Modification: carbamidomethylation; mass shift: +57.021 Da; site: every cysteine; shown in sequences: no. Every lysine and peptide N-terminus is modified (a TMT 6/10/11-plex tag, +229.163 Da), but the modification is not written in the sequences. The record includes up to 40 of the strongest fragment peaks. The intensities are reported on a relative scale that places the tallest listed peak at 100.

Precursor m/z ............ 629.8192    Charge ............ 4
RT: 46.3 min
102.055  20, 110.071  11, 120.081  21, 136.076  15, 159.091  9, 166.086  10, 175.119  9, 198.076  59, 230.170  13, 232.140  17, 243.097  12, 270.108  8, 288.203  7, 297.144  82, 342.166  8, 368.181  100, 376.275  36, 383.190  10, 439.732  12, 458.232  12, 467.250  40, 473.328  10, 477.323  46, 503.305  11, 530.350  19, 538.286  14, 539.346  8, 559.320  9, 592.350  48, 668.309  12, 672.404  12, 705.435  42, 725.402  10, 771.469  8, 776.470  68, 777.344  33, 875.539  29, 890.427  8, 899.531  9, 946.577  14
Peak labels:
* 175.12 = y1 +R
* 232.14 = y2 +G
* 458.23 = y4 +PE
* 383.19 = b5^2
* 439.73 = b6^2 +L
* 102.06 = immonium E
* 110.07 = immonium H
* 230.17 = tag ion
Shortlist:
#1 EHGDPLIEELNPGDALEPEGR [90%]
Molecular formula: C105[13C]4H171N28[15N]O39; Calculated monoisotopic mass: 2515.2394 Da; Precursor error: +3.3 ppm; Matched intensity: 11%; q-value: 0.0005; Protein: Cartilage acidic protein 1 (CRTAC1, Q9NQ79); Protein positions: 383-403; Measured neutral mass: 2515.248 Da; Order not shown by the fragments: E1-P5, I7-E17, P18-E19

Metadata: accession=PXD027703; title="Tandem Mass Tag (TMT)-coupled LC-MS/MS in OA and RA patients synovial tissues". Material from Homo sapiens was analysed. Conditions of this sample: run type: fraction series; material: synovial tissue; mixed groups: rheumatoid arthritis pools and osteoarthritis pools; extract: high pH reversed-phase peptide fraction. The sample was digested using trypsin. For these measurements the instrument was Q Exactive and fragmentation was done by HCD.